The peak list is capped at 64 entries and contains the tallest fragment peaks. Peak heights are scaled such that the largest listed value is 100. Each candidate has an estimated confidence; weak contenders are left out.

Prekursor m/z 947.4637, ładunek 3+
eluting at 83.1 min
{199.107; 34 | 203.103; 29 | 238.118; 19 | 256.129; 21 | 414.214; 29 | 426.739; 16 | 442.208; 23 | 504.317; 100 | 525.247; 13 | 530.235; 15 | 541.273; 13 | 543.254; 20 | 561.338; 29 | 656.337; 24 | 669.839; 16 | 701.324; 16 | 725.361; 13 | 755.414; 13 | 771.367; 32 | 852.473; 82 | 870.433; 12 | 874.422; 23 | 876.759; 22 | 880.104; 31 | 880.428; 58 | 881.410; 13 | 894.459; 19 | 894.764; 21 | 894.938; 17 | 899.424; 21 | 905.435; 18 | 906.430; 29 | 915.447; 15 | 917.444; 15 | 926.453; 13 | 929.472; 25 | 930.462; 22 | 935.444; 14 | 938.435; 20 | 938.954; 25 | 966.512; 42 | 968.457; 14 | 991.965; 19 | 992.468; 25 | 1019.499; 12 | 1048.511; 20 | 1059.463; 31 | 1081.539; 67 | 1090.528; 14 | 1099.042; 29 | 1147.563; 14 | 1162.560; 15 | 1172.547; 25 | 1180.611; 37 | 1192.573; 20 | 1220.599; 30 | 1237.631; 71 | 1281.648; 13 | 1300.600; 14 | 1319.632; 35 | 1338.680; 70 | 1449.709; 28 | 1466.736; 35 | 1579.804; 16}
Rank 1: TTPTGWTLDQC(cam)IQTGVDNPGH(cam)PFIK
Estimated confidence: leaning, 70%
Other contenders: anything else [doubtful, 30%]
Measured neutral mass: 2839.369 Da
Annotated peaks: y4 (504.317), y7 (852.473), y11 (1237.631), y12 (1338.680), y9 (1081.539), y8 (966.512), y10 (1180.611), y23^2 (1319.632), y13 (1466.736), int(TP) (199.107), y21^2 (1220.599), y19^2 (1099.042), b2 (203.103), y13-NH3 (1449.709), y17^2+i (992.468), int(PTGWTL) (656.337), int(PTGW) (442.208), int(PTG) (256.129), y18^2 (1048.511), int(PTGWT) (543.254), int(PTG-H2O) (238.118), y17^2 (991.965), y7^2 (426.739), y14 (1579.804), y12^2 (669.839), int(QC(cam)IQ) (530.235), y19-NH3^2 (1090.528), y9^2 (541.273), y6 (755.414), y13-NH3^2 (725.361), y15^2 (870.433)

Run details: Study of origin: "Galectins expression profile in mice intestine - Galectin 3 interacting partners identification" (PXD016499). The biological source of the sample is Mus musculus. Sample details: strain: C57BL/6; material: jejunum enterocytes. Cleavage enzyme: trypsin. Fragmentation type: HCD.